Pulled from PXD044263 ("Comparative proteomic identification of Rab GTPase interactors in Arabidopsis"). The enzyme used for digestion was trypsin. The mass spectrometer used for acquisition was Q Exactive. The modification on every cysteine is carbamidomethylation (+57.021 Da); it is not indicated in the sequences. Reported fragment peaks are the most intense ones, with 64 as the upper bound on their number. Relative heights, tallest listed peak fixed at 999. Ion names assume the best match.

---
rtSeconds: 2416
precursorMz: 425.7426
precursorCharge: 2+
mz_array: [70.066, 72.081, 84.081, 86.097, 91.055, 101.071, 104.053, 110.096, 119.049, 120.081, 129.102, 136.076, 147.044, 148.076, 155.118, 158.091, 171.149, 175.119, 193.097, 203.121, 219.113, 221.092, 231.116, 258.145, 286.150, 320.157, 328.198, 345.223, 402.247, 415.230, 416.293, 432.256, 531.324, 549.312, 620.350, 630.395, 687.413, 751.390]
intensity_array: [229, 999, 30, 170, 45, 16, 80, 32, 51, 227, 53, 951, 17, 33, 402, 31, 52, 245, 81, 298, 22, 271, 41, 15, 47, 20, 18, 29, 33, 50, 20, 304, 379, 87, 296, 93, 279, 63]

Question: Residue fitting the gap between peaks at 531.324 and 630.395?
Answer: The gap amounts to 99.071; the matching residue is valine (V) at residue mass 99.068.

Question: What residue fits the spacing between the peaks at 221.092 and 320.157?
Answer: The two peaks differ by 99.065; this matches valine (V), residue mass 99.068.

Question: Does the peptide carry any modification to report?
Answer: The answer is no.

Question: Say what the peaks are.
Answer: 175.119 y1, 345.223 y3, 432.256 y4, 531.324 y5, 630.395 y6, 687.413 y7, 221.092 b2, 320.157 b3, 158.091 y1-NH3, 328.198 y3-NH3, 415.230 y4-NH3, 193.097 a2, 258.145 internal-SGL, 72.081 V immonium, 86.097 L/I immonium, 136.076 Y immonium

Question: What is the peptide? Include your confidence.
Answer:
1. YGVVSGLR, secure

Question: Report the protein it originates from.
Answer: ceramide glucosyltransferase (AT9943_LOCUS7168, A0A7G2EAA4), residues 261 to 268; it is shared, with other genes numbering 2.

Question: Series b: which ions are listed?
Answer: b2 and b3.